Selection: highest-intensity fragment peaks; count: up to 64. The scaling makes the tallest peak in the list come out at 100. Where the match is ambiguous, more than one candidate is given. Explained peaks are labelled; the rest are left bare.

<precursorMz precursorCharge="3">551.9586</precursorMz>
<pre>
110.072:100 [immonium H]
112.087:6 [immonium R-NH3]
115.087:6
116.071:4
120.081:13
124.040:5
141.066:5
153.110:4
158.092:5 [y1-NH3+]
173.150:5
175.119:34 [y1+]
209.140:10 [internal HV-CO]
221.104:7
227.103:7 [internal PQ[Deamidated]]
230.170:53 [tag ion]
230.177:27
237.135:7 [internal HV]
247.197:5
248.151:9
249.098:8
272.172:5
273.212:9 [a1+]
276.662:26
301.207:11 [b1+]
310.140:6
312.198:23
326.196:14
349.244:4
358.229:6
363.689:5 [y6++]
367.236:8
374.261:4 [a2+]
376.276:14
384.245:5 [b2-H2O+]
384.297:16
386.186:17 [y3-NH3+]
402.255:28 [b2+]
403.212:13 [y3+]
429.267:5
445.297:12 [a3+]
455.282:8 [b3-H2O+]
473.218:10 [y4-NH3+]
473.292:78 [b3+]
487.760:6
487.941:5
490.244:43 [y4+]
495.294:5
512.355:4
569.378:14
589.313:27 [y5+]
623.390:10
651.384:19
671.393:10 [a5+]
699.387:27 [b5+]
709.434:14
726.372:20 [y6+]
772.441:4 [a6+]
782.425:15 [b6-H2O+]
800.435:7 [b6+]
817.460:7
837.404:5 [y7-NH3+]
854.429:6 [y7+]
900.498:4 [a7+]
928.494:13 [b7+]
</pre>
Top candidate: [TMT6plex]-ATAPQ[Deamidated]TQHVSPMR (98%)
Molecular formula: C67[13C]4H117N20[15N]O22S | Monoisotopic mass: 1652.8507 Da | Error: +2.0 ppm | Share of listed intensity explained: 66% | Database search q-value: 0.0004 | Protein's organism: Homo sapiens | Residues whose order the peaks leave open: P4-Q5, P11-M12

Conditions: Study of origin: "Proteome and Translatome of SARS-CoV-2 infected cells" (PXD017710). The sample was obtained from Homo sapiens. Proteins were proteolysed with trypsin. The instrument was Q Exactive HF, and the fragmentation method was HCD.